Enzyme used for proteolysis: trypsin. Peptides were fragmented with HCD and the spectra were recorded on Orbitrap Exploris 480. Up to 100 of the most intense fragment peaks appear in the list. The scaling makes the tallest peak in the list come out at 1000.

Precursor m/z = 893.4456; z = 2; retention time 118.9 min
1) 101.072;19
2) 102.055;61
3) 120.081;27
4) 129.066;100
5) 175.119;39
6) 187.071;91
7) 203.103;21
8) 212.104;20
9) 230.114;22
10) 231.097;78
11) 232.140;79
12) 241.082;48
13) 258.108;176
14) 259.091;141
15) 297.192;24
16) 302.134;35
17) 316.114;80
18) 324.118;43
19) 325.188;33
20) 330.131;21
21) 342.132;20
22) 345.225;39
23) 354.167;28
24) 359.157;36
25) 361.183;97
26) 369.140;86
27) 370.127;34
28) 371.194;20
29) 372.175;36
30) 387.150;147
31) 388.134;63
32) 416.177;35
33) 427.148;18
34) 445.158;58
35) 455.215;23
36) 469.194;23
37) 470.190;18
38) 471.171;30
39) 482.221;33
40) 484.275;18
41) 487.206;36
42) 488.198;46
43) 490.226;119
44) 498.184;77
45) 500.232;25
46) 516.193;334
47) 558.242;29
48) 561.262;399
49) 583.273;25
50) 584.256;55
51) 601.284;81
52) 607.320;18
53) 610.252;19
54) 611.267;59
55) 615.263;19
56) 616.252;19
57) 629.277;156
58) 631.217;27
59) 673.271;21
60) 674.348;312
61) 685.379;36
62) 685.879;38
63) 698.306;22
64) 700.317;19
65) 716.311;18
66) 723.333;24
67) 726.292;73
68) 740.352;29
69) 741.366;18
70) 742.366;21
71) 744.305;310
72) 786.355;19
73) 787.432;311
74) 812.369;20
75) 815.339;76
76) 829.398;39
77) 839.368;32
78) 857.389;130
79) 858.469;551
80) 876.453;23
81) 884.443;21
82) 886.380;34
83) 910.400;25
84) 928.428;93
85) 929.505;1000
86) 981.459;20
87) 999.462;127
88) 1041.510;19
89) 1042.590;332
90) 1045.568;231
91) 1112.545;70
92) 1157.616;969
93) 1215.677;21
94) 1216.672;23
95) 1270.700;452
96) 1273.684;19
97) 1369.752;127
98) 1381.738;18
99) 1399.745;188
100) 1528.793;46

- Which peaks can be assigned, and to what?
  175.119 -> y1, 232.140 -> y2, 361.183 -> y3, 490.226 -> y4, 561.262 -> y5, 674.348 -> y6, 787.432 -> y7, 858.469 -> y8, 929.505 -> y9, 1042.590 -> y10, 1157.616 -> y11, 1270.700 -> y12, 1399.745 -> y13, 1528.793 -> y14, 129.066 -> b2, 258.108 -> b3, 387.150 -> b4, 516.193 -> b5, 629.277 -> b6, 744.305 -> b7, 857.389 -> b8, 928.428 -> b9, 999.462 -> b10, 1112.545 -> b11, 1381.738 -> y13-H2O, 369.140 -> b4-H2O, 498.184 -> b5-H2O, 611.267 -> b6-H2O, 726.292 -> b7-H2O, 981.459 -> b10-H2O, 101.072 -> a2, 230.114 -> a3, 359.157 -> a4, 488.198 -> a5, 601.284 -> a6, 716.311 -> a7, 829.398 -> a8, 884.443 -> parent-H2O 2+, 187.071 -> GE internal, 231.097 -> EE-CO internal, 241.082 -> EE-H2O internal, 259.091 -> EE internal, 316.114 -> GEE internal, 330.131 -> AEE internal, 354.167 -> EEI-H2O internal, 370.127 -> EEE-H2O internal, 371.194 -> DIAA internal, 372.175 -> EEI internal, 388.134 -> EEE internal, 445.158 -> GEEE internal, 487.206 -> EEID internal, 102.055 -> E immonium

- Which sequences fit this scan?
  AGEEEIDIAALIAEEGR, probability 0.99

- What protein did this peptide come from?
  Peptidyl-dipeptidase (dcp, Q1MAP5, Rhizobium johnstonii), residues 315 to 331; it is shared, with other genes numbering 7.

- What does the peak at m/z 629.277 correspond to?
  m/z 629.277 is identified as b6, representing the first 6 residues (AGEEEI), charge 1+.